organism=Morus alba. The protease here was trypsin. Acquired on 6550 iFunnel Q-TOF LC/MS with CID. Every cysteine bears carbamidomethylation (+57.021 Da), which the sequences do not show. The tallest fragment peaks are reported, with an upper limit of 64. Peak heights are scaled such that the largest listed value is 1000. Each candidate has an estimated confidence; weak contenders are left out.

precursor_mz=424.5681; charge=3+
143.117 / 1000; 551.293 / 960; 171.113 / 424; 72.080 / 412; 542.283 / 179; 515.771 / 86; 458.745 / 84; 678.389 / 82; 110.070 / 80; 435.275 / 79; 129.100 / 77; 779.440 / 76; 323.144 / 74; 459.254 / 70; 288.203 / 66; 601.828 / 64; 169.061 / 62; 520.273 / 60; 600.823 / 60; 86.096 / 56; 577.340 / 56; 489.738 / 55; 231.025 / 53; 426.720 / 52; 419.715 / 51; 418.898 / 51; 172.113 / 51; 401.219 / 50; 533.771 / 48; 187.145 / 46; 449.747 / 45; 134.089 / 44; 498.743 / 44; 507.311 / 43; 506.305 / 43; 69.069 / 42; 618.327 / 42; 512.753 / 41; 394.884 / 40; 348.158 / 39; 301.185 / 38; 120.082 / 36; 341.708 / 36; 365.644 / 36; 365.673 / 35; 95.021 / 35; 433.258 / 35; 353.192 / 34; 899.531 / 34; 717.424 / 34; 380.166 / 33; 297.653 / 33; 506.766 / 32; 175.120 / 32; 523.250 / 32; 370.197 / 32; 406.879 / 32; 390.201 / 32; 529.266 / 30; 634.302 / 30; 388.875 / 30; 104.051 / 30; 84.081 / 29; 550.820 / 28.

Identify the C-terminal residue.
Residue: arginine (R).

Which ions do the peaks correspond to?
175.120: y1 +R
288.203: y2 +I
435.275: y3 +F
506.305: y4 +A
577.340: y5 +A
678.389: y6 +T
779.440: y7 +T
458.745: y8^2 +H
515.771: y9^2 +N
551.293: y10^2 +A
600.823: y11^2 +V
171.113: b2 +AV
297.653: b6^2
449.747: y8-H2O^2
506.766: y9-H2O^2
542.283: y10-H2O^2
143.117: a2
418.898: precursor-NH3^3
323.144: int. ANH
72.080: immonium V
86.096: immonium L/I
110.070: immonium H
120.082: immonium F

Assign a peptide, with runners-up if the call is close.
AVANHTTAAFIR, confident, 99%